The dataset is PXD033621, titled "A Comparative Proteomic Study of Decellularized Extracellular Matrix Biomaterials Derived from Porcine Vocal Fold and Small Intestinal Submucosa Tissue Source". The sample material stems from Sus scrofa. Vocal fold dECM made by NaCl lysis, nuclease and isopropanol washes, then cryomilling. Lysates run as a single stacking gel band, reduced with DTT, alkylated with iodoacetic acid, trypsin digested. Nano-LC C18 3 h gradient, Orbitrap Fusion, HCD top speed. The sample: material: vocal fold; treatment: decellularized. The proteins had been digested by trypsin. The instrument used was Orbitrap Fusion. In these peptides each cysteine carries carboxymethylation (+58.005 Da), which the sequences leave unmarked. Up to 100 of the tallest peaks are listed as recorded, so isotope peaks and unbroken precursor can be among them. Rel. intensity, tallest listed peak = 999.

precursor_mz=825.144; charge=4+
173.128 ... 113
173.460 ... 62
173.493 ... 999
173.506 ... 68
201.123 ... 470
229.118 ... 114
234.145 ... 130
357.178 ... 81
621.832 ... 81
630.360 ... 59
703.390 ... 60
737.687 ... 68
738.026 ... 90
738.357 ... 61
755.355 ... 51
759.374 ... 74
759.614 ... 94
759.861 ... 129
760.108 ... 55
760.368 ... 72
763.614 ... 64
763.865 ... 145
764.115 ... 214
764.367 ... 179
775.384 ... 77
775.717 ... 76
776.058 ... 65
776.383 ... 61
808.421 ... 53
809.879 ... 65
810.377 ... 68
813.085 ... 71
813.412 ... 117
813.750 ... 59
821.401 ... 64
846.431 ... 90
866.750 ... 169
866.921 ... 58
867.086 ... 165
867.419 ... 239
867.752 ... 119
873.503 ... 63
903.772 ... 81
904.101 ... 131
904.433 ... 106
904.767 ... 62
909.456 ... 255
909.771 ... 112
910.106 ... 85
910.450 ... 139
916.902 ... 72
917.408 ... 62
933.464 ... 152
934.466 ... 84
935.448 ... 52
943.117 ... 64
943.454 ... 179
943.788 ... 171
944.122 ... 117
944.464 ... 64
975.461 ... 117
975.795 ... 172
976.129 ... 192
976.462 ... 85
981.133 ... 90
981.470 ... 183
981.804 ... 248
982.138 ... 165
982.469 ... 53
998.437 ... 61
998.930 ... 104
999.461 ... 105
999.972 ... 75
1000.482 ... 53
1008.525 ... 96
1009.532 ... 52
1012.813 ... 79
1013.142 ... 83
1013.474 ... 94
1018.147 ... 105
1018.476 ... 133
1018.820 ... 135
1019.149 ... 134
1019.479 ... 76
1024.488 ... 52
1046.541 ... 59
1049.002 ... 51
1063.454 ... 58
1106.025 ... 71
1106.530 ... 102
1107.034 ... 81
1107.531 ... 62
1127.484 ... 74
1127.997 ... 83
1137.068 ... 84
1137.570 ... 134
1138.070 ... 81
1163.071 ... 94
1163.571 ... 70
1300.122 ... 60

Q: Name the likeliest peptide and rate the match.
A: DIQNTQCLLNVEHLSAGCPHVTLQFADSK
Confidence: 99%

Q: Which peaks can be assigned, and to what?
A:
mz,ion
201.123,a2+
229.118,b2+
234.145,y2+
357.178,b3+
621.832,y11++
737.687,y20+++
738.026,y20+++ isotope
738.357,y20+++ 2nd isotope
775.384,y21+++
775.717,y21+++ isotope
808.421,y7+
809.879,y15++
810.377,y15++ isotope
813.085,y22+++
813.412,y22+++ isotope
813.750,y22+++ 2nd isotope
866.750,y23+++
867.086,y23+++ isotope
867.419,y23+++ 2nd isotope
867.752,y23+++ 3rd isotope
909.456,y8+
943.117,y25+++
943.454,y25+++ isotope
943.788,y25+++ 2nd isotope
944.122,y25+++ 3rd isotope
981.133,y26+++
981.470,y26+++ isotope
981.804,y26+++ 2nd isotope
982.138,y26+++ 3rd isotope
999.461,y18++
999.972,y18++ isotope
1000.482,y18++ 2nd isotope
1008.525,y9+
1009.532,y9+ isotope
1049.002,y19++
1106.025,y20++
1106.530,y20++ isotope
1107.034,y20++ 2nd isotope
1107.531,y20++ 3rd isotope

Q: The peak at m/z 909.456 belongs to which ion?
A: That's y8+ at m/z 909.456, in other words the last 8 residues (TLQFADSK), charge 1+.

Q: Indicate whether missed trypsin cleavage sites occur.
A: The peptide contains none.

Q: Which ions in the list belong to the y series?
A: y2, y7, y8, y9, y11, y15, y18, y19, y20, y21, y22, y23, y25 and y26.

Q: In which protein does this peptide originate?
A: Staphylococcal nuclease domain-containing protein (SND1, A0A8D1MXM2), residues 820 to 848; it is shared, with other genes numbering 2.